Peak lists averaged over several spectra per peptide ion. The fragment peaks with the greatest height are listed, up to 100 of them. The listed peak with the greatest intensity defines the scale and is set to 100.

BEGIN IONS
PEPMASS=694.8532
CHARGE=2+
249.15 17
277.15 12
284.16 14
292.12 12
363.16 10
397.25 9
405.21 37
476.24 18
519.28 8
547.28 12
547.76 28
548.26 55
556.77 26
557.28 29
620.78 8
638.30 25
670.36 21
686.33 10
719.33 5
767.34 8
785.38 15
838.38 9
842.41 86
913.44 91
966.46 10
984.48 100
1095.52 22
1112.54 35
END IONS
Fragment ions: a2 = 249.15 | b2 = 277.15 | y2 = 284.16 | internal YQ = 292.12 | internal YQA = 363.16 | y3 = 397.25 | b3 = 405.21 | b4 = 476.24 | a5 = 519.28 | b5 = 547.28 | y10-H2O 2+ = 547.76 | y10-NH3 2+ = 548.26 | y10 2+ = 556.77 | y4 = 557.28 | y11 2+ = 638.30 | y5 = 670.36 | p-NH3 2+ = 686.33 | b7 = 719.33 | y6 = 785.38 | y7 = 842.41 | y8 = 913.44 | y9-H2O = 966.46 | y9 = 984.48 | y10-NH3 = 1095.52 | y10 = 1112.54
Leading candidate: LYQAAGDLC(cam)LHK
How sure: almost certain
Modifications: carbamidomethylation on C9
Theoretical neutral mass: 1387.6918 Da
Share of listed intensity explained: 97%
Bond coverage: 10 of 11
Order not fixed by the main ion series: H11-K12

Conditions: In terms of species, the sample is from Zea mays. Acquired with CID fragmentation.